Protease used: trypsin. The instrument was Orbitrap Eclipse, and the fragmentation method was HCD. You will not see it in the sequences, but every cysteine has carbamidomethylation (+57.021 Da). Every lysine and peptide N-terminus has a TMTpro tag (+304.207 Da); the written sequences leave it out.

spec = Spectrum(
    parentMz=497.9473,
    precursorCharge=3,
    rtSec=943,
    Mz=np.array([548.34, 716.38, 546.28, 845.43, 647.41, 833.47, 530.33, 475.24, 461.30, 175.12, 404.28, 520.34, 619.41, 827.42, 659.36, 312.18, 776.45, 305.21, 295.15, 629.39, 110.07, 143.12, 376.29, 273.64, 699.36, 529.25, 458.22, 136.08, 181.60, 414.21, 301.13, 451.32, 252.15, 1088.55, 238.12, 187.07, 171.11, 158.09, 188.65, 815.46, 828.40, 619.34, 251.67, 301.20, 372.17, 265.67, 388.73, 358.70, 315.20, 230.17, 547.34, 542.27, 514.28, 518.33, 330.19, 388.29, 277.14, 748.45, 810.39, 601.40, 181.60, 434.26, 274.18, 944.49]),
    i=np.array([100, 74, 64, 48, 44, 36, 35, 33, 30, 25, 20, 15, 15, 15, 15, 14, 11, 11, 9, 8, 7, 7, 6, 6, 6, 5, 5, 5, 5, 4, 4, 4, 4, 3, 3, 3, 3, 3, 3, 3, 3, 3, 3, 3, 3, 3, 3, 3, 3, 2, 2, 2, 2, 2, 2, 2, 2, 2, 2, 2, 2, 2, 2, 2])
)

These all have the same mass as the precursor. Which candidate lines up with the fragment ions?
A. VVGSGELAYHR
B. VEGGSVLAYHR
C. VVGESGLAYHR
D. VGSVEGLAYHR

Option D.

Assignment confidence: almost certain
Fragment annotation: H immonium at 110.07 | Y immonium at 136.08 | GL-CO internal at 143.12 | y1-NH3 at 158.09 | GL internal at 171.11 | y1 at 175.12 | EG internal at 187.07 | y3^2 at 238.12 | y4^2 at 273.64 | y2-NH3 at 295.15 | YH internal at 301.13 | intact tag at 305.21 | y2 at 312.18 | y5^2 at 330.19 | y6^2 at 358.70 | AYH internal at 372.17 | a1 at 376.29 | b1 at 404.28 | y7-H2O^2 at 414.21 | y3-NH3 at 458.22 | b2 at 461.30 | y3 at 475.24 | a3 at 520.34 | y4-NH3 at 529.25 | b3-H2O at 530.33 | y4 at 546.28 | b3 at 548.34 | a4 at 619.41 | b4-H2O at 629.39 | b4 at 647.41 | y5 at 659.36 | y6-NH3 at 699.36 | y6 at 716.38 | a5 at 748.45 | b5 at 776.45 | b6-H2O at 815.46 | y7-H2O at 827.42 | y7-NH3 at 828.40 | b6 at 833.47 | y7 at 845.43 | y8 at 944.49 | y10 at 1088.55